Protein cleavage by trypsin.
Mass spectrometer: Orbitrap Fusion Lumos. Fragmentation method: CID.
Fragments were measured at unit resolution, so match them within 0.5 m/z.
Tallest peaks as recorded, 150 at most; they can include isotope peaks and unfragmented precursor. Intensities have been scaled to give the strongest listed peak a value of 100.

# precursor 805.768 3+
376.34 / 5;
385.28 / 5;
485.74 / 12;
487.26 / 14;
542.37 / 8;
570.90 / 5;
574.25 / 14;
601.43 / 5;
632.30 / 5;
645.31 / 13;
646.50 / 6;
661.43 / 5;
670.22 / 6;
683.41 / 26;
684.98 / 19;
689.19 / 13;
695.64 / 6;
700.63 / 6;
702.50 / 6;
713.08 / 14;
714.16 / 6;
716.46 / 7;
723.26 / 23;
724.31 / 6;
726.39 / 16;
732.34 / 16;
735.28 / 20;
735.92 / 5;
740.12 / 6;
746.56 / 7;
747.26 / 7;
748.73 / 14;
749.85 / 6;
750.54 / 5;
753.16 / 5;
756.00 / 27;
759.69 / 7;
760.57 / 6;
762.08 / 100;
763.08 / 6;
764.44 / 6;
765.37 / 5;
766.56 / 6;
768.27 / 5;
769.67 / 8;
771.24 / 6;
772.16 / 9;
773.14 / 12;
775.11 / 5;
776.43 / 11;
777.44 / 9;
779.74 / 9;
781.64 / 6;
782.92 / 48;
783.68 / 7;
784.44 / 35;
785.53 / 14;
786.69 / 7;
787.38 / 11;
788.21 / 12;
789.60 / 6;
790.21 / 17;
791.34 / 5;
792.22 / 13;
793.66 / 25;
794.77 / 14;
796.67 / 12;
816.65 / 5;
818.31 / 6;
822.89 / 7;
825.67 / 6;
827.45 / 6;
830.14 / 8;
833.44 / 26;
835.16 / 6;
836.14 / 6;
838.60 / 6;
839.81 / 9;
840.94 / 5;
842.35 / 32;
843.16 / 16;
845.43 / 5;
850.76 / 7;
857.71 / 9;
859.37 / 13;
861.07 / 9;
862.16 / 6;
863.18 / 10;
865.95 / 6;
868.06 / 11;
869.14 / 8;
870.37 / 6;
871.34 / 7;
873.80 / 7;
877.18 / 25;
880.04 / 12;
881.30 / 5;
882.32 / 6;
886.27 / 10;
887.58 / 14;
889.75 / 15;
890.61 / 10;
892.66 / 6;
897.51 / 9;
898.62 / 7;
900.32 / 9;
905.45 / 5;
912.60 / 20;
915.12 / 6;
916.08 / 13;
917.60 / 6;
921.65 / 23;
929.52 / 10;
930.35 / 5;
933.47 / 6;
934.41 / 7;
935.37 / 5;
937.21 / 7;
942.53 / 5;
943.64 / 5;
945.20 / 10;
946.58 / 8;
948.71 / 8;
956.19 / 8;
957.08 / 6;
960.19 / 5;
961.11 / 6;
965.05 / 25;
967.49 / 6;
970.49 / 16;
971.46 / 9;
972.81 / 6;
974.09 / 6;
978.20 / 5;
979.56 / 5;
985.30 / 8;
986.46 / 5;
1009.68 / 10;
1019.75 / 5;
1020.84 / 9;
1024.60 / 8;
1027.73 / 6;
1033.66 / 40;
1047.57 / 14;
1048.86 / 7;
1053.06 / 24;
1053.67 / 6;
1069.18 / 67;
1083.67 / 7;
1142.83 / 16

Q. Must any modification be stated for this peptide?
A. The answer is yes: a TMT 6/10/11-plex tag on the N-terminus and oxidation on M20.

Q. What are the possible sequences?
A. [TMT6plex]-EISQLGIIGDITLTSASHAM[Oxidation]I (confidence 0.99)

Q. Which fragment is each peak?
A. 487.26 = y4; 574.25 = y5; 645.31 = y6; 646.50 = y6 iso1; 684.98 = b11^2; 732.34 = y7; 782.92 = b13-18^2; 792.22 = b13^2; 833.44 = y8; 842.35 = b14^2; 886.27 = b15^2; 921.65 = b16^2; 946.58 = y9; 965.05 = b17^2; 970.49 = b7; 971.46 = b7 iso1; 1033.66 = b18^2; 1047.57 = y10; 1069.18 = b19^2; 1083.67 = b8; 1142.83 = b20^2